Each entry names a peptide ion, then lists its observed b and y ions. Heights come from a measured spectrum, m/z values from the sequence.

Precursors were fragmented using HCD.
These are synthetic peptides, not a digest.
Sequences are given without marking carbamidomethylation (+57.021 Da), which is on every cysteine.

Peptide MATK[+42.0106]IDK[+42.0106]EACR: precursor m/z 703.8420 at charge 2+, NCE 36
x=175.119 y=21 y1
x=203.085 y=23 b2
x=304.133 y=6 b3
x=335.150 y=8 y2
x=406.187 y=26 y3
x=474.238 y=2 b4
x=535.229 y=18 y4
x=552.279 y=4 y8 2+
x=705.335 y=61 y5
x=820.362 y=100 y6
x=933.446 y=98 y7
x=1103.551 y=26 y8
x=1204.599 y=22 y9
x=1275.636 y=5 y10

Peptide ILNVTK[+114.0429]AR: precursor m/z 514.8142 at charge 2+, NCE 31
x=175.119 y=5 y1
x=227.175 y=19 b2
x=246.156 y=5 y2
x=341.218 y=14 b3
x=401.730 y=2 y6 2+
x=458.272 y=4 y7 2+
x=488.294 y=10 y3
x=589.342 y=53 y4
x=688.410 y=28 y5
x=802.453 y=100 y6
x=915.537 y=17 y7

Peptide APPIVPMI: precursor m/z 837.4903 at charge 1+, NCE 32
x=169.097 y=34 b2
x=263.142 y=9 y2
x=266.150 y=43 b3
x=360.195 y=31 y3
x=379.234 y=78 b4
x=459.264 y=9 y4
x=478.302 y=100 b5
x=766.453 y=13 y7

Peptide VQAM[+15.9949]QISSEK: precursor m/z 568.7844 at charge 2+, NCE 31
x=147.113 y=7 y1
x=228.134 y=52 b2
x=276.155 y=3 y2
x=299.171 y=11 b3
x=363.187 y=11 y3
x=419.702 y=3 y7 2+
x=446.207 y=3 b4
x=450.219 y=32 y4
x=455.221 y=3 y8 2+
x=563.304 y=13 y5
x=574.265 y=2 b5
x=687.349 y=2 b6
x=691.362 y=15 y6
x=838.398 y=17 y7
x=909.435 y=100 y8
x=1037.493 y=6 y9

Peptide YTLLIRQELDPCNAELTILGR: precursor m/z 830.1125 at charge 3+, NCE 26
x=175.119 y=4 y1
x=232.140 y=12 y2
x=265.118 y=13 b2
x=345.224 y=11 y3
x=378.202 y=7 b3
x=444.769 y=1 b7 2+
x=458.309 y=10 y4
x=491.286 y=7 b4
x=509.290 y=3 b8 2+
x=559.356 y=25 y5
x=565.832 y=2 b9 2+
x=573.800 y=4 y10 2+
x=604.370 y=1 b5
x=622.327 y=100 y11 2+
x=623.346 y=17 b10 2+
x=671.872 y=1 b11 2+
x=672.440 y=29 y6
x=679.840 y=9 y12 2+
x=736.382 y=2 y13 2+
x=751.887 y=2 b12 2+
x=760.472 y=4 b6
x=801.483 y=35 y7
x=808.909 y=3 b13 2+
x=844.427 y=18 b14 2+
x=872.520 y=21 y8
x=888.530 y=2 b7
x=908.949 y=4 b15 2+
x=942.983 y=15 y16 2+
x=965.491 y=1 b16 2+
x=986.563 y=25 y9
x=999.525 y=16 y17 2+
x=1016.014 y=2 b17 2+
x=1017.573 y=10 b8
x=1056.068 y=15 y18 2+
x=1112.609 y=22 y19 2+
x=1130.657 y=16 b9
x=1146.594 y=8 y10
x=1163.133 y=4 y20 2+
x=1243.646 y=31 y11
x=1245.684 y=78 b10
x=1358.673 y=6 y12
x=1502.767 y=2 b12

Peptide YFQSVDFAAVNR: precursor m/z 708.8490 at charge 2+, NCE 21
x=175.119 y=4 y1
x=289.162 y=18 y2
x=311.139 y=30 b2
x=388.230 y=15 y3
x=439.198 y=32 b3
x=459.267 y=27 y4
x=526.230 y=14 b4
x=530.305 y=24 y5
x=553.783 y=59 y10 2+
x=625.298 y=9 b5
x=627.317 y=14 y11 2+
x=677.373 y=30 y6
x=740.325 y=12 b6
x=792.400 y=100 y7
x=887.393 y=4 b7
x=891.468 y=30 y8
x=958.430 y=4 b8
x=978.500 y=74 y9
x=1029.468 y=6 b9
x=1106.559 y=41 y10
x=1128.536 y=4 b10

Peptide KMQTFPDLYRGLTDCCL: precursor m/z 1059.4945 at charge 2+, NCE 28
x=132.102 y=2 y1
x=260.143 y=19 b2
x=292.133 y=23 y2
x=388.201 y=39 b3
x=452.163 y=33 y3
x=489.249 y=25 b4
x=567.190 y=5 y4
x=636.317 y=100 b5
x=668.238 y=9 y5
x=725.879 y=3 b12 2+
x=741.839 y=9 y12 2+
x=776.403 y=8 b13 2+
x=781.322 y=4 y6
x=815.374 y=12 y13 2+
x=833.917 y=49 b14 2+
x=838.343 y=8 y7
x=848.397 y=28 b7
x=913.932 y=13 b15 2+
x=929.927 y=12 y15 2+
x=961.481 y=7 b8
x=993.947 y=34 b16 2+
x=994.444 y=29 y8
x=995.447 y=12 y16 2+
x=1124.544 y=6 b9
x=1157.508 y=21 y9
x=1270.592 y=34 y10
x=1280.646 y=8 b10
x=1385.619 y=5 y11
x=1482.672 y=68 y12

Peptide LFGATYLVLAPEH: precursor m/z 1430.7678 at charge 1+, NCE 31
x=156.077 y=51 y1
x=285.119 y=9 y2
x=382.172 y=100 y3
x=453.209 y=52 y4
x=566.293 y=34 y5
x=653.329 y=27 b6
x=665.362 y=11 y6
x=766.413 y=24 b7
x=778.446 y=13 y7
x=865.482 y=39 b8
x=978.566 y=14 b9
x=1049.603 y=8 b10

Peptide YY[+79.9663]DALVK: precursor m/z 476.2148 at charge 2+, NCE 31
x=147.113 y=75 y1
x=246.181 y=44 y2
x=359.265 y=11 y3
x=407.100 y=27 b2
x=430.302 y=19 y4
x=522.127 y=63 b3
x=545.329 y=38 y5
x=593.164 y=100 b4
x=706.248 y=21 b5
x=788.359 y=71 y6
x=805.317 y=1 b6

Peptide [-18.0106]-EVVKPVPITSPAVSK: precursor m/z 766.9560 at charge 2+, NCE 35
x=147.113 y=16 y1
x=211.108 y=2 b2
x=234.145 y=47 y2
x=310.176 y=4 b3
x=333.213 y=18 y3
x=366.226 y=6 b7 2+
x=404.250 y=4 y4
x=422.768 y=2 b8 2+
x=438.271 y=3 b4
x=450.263 y=12 y9 2+
x=501.303 y=67 y5
x=535.324 y=18 b5
x=588.335 y=22 y6
x=612.372 y=9 y12 2+
x=634.392 y=34 b6
x=689.383 y=24 y7
x=731.445 y=2 b7
x=802.467 y=5 y8
x=844.529 y=7 b8
x=899.520 y=100 y9
x=998.588 y=8 y10
x=1032.609 y=7 b10
x=1095.641 y=69 y11
x=1200.699 y=8 b12
x=1223.736 y=3 y12
x=1299.767 y=2 b13